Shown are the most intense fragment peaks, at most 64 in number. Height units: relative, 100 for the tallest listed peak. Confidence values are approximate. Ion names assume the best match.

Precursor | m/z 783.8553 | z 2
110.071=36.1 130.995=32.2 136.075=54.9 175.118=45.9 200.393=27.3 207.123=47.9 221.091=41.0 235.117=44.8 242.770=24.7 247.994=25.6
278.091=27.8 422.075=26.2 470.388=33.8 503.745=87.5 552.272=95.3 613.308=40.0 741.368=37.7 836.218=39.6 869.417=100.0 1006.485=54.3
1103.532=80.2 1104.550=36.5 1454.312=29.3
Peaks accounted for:
* 175.118 = y1
* 613.308 = y5
* 741.368 = y6
* 869.417 = y7
* 1006.485 = y8
* 503.745 = y8++
* 1103.532 = y9
* 552.272 = y9++
* 221.091 = b2
* 207.123 = int. PH-CO
* 235.117 = int. PH
* 110.071 = imm(H)
* 136.075 = imm(Y)
Best candidate: YGENPHQQGAFYR
Probability correct: 0.99
Close rivals: none found
Molecular formula: C70H95N21O21
Monoisotopic mass: 1565.7011 Da
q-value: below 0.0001
Organism: Nitrospira moscoviensis

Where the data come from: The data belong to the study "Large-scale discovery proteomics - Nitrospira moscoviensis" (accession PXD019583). The sample was prepared from Nitrospira moscoviensis. The protein sample was treated with trypsin for digestion. Tandem mass spectra were obtained on Q Exactive.